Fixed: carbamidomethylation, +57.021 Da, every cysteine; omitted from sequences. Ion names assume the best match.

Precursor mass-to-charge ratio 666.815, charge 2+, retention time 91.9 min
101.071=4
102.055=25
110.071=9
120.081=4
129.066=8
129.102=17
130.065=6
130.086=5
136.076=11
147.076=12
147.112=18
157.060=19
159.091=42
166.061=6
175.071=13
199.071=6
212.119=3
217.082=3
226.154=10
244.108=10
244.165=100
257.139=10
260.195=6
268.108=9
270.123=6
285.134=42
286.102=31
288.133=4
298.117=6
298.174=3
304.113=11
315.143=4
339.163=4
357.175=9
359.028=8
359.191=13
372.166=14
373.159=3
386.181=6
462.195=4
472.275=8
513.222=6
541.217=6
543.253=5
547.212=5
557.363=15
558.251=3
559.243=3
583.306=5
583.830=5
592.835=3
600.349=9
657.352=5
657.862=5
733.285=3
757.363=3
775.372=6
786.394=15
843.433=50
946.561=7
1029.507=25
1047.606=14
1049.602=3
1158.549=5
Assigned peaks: immonium Q 101.071; immonium E 102.055; y1-H2O 129.102; y1-NH3 130.086; a2 147.076; y1 147.112; b2-H2O 157.060; immonium W 159.091; b2 175.071; internal-SE-H2O 199.071; internal-SE 217.082; y2-H2O 226.154; internal-WG 244.108; y2 244.165; b3-H2O 286.102; b3 304.113; internal-WQ 315.143; internal-QID 357.175; y3 359.191; internal-GWQ 372.166; y4 472.275; internal-WQID 543.253; b5 547.212; y5-NH3 583.306; b6 733.285; y7 843.433; y8 1029.507; y9 1158.549
Putative peptide: SSEWGWQIDPK [very strong, 99%]
Calculated mass: 1331.6146 Da; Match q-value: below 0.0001

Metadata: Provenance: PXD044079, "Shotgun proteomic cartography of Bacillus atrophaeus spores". The biological source of the sample is Bacillus atrophaeus ATCC 9372. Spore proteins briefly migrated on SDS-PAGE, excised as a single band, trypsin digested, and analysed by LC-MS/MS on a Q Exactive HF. The sample: strain: ATCC 9372; material: spores; extract: SDS-PAGE single band, trypsin digest. Proteins were proteolysed with trypsin. Measured on Q Exactive HF.